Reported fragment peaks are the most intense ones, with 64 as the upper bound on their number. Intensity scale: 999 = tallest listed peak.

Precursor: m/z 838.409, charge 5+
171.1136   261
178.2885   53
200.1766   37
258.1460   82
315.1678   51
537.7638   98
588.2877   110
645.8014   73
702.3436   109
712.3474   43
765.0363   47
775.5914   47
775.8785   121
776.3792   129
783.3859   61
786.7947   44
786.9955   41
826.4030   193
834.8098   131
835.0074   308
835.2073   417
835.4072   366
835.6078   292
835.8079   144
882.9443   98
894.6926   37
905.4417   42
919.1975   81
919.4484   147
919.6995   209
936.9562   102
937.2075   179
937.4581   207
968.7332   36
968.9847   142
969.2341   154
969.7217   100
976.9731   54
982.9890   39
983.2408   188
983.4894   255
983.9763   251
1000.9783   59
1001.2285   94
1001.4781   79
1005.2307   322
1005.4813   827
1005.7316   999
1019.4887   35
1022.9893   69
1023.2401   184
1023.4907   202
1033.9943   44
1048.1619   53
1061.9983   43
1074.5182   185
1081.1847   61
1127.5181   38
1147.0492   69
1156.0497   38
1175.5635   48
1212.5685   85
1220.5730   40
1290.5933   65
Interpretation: VASGEAGGITQHIGAYHVETE[+14.0157]NGMITFLDTPGHAAFTSMR 30% or VASGEAGGITQHIGAYHVE[+14.0157]TENGMITFLDTPGHAAFTSMR 5%
The doubt is over which residue is modified.
Observed mass: 4187.009 Da
Fragment annotation, assuming the first:
835.2073 prec-17^5+ isotope
835.4072 prec-17^5+ 2nd isotope
835.0074 prec-17^5+
835.6078 prec-17^5+ 3rd isotope
171.1136 b2
826.4030 y15^2+
1074.5182 y10
834.8098 prec-18^5+
776.3792 y14^2+ isotope
775.8785 y14^2+
588.2877 y11^2+
702.3436 y13^2+
537.7638 y10^2+
882.9443 y16^2+
1212.5685 b24^2+
258.1460 b3
645.8014 y12^2+
1147.0492 b23^2+
1290.5933 y12
783.3859 y7
976.9731 y18^2+
315.1678 b4
1175.5635 y11
765.0363 b23^3+
1033.9943 y19^2+
712.3474 y6
1220.5730 y22^2+
1156.0497 y21^2+

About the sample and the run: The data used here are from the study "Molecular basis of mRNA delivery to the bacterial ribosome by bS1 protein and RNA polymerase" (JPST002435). Material from Escherichia coli was analysed. The sample was digested using trypsin. Instrument: Orbitrap Fusion Lumos; fragmentation: HCD.